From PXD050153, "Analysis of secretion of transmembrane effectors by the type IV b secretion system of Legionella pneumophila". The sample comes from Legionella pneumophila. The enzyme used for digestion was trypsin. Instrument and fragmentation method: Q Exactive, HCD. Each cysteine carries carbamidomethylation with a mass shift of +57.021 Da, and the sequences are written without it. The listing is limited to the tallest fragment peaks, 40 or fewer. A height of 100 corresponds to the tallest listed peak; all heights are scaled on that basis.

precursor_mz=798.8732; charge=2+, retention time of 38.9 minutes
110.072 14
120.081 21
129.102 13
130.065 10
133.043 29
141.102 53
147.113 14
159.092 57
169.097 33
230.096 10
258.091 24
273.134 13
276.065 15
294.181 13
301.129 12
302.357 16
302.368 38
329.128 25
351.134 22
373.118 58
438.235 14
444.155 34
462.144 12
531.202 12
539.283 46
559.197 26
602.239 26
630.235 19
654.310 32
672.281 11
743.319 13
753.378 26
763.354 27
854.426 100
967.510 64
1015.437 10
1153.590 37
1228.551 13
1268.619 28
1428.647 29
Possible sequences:
1) APCDWITVDTGSFK: almost certain
PTMs: only the fixed ones
Elemental formula: C71H105N17O23S
Monoisotopic mass: 1595.7290 Da
Intensity explained: 86%
Bonds covered: 12 of 13
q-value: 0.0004
Source protein: Small ribosomal subunit protein uS4 (rpsD, Q5ZYL9)
Position in protein: 166-179
Protein's organism: Legionella pneumophila
Observed mass: 1595.732 Da
Residues the ladder does not order: G11-S12
Identified fragments: [(854.426, "y8"), (967.510, "y9"), (373.118, "int PCD"), (159.092, "immonium W"), (141.102, "a2"), (539.283, "y5"), (1153.590, "y10"), (444.155, "b4"), (169.097, "b2"), (654.310, "y6"), (133.043, "immonium C(cam)"), (1428.647, "y12"), (1268.619, "y11"), (763.354, "y13 2+"), (602.239, "a5"), (753.378, "y7"), (559.197, "int PCDW"), (329.128, "b3"), (258.091, "int PC"), (120.081, "immonium F"), (630.235, "b5"), (276.065, "int CD"), (438.235, "y4"), (147.113, "y1"), (294.181, "y2"), (129.102, "y1-H2O"), (743.319, "b6"), (462.144, "int CDW"), (301.129, "a3"), (672.281, "int PCDWI"), (230.096, "int PC-CO")]